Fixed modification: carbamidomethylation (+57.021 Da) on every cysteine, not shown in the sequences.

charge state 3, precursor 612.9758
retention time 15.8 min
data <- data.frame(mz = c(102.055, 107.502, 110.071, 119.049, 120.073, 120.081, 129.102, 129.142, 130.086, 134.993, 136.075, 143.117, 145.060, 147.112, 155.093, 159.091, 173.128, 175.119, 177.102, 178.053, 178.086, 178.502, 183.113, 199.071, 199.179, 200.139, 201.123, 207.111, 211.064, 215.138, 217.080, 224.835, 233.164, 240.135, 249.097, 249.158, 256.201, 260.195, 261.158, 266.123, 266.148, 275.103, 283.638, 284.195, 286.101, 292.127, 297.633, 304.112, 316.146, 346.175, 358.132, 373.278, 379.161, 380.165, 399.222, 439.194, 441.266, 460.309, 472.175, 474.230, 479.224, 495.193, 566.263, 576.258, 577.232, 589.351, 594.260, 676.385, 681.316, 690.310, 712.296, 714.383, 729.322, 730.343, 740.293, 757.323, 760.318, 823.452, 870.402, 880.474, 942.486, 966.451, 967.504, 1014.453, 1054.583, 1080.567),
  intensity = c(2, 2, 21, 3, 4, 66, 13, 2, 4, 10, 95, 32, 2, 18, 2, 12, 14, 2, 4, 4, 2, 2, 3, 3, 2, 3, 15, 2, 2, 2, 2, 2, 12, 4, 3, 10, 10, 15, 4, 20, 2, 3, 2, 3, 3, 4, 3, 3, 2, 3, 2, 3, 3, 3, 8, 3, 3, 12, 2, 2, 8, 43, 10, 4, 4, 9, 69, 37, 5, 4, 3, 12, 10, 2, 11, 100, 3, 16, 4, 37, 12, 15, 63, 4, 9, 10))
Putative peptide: HQNDVYISGFSESILK
Confidence: very high, 99%
Modifications: none
Formula: C82H125N21O27
Monoisotopic mass: 1835.9054 Da
Matched intensity: 75%
Bond coverage: 14 of 15
Taxon: Dictyostelium discoideum
Order taken from the database: H1-Q2
Ion assignments: 102.055 imm E; 110.071 imm H; 120.081 imm F; 129.102 y1-H2O; 130.086 y1-NH3; 136.075 imm Y; 145.060 internal SG; 147.112 y1; 173.128 internal IS-CO; 183.113 internal IS-H2O; 199.071 internal SE-H2O; 201.123 internal IS; 217.080 internal SE; 249.097 b2-NH3; 260.195 y2; 266.123 b2; 286.101 internal SES-H2O; 292.127 internal SGF; 297.633 b5++; 304.112 internal SES; 358.132 internal QND; 373.278 y3; 379.161 b6++; 380.165 b3; 460.309 y4; 479.224 b8++; 495.193 b4; 566.263 a5; 577.232 b5-NH3; 589.351 y5; 594.260 b5; 676.385 y6; 729.322 a6; 740.293 b6-NH3; 757.323 b6; 823.452 y7; 870.402 b7; 880.474 y8; 967.504 y9; 1014.453 b9

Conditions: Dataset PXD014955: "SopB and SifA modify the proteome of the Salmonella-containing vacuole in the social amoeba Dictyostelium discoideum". The study covers Dictyostelium discoideum and Salmonella enterica subsp. enterica serovar Typhimurium str. 14028S. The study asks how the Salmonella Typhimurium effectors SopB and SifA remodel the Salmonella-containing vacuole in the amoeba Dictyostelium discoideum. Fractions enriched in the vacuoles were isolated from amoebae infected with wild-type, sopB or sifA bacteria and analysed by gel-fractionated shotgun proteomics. Sample details: fraction: gel slice 1. The enzyme used for digestion was trypsin. How were the spectra acquired? On Q Exactive, using HCD.